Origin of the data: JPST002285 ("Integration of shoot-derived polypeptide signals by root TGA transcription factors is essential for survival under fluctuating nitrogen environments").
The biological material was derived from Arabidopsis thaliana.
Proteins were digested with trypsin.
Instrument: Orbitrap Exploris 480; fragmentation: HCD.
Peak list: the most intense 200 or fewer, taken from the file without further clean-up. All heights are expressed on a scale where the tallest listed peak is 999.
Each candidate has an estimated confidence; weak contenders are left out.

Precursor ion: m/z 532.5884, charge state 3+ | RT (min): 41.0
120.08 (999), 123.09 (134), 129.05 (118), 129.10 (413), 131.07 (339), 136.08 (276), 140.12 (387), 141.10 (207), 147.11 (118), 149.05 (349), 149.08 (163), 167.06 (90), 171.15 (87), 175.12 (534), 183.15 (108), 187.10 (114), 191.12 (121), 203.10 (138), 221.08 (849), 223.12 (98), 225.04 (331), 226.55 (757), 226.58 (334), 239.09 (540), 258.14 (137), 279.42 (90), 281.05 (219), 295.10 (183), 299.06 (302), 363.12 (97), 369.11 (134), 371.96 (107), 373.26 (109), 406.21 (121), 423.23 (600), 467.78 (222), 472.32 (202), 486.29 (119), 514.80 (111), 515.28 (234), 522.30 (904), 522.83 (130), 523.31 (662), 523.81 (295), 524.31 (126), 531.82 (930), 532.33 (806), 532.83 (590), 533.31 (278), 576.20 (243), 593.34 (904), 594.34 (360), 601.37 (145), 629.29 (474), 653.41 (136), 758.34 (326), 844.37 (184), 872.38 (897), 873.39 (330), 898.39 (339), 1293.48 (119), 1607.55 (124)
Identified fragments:
120.08 → immonium F
522.30 → y_4
593.34 → y_5
872.38 → b_7
423.23 → y_3
175.12 → y_1
629.29 → b_5
594.34 → y_5 isotope
873.39 → b_7 isotope
758.34 → b_6
844.37 → a_7
191.12 → b_3-H2O^2+
406.21 → y_3-NH3
Sequence: REIDDENMAVTFR
Assignment confidence: confident, 99%
Could also be: none
Mods: none
Theoretical neutral mass: 1594.7410 Da
Precursor error: +1.5 ppm
Intensity explained: 34%
From protein: MLP-like protein 328 (MLP328, Q9ZVF3)
Residues whose order the peaks leave open: R1-D5, T11-F12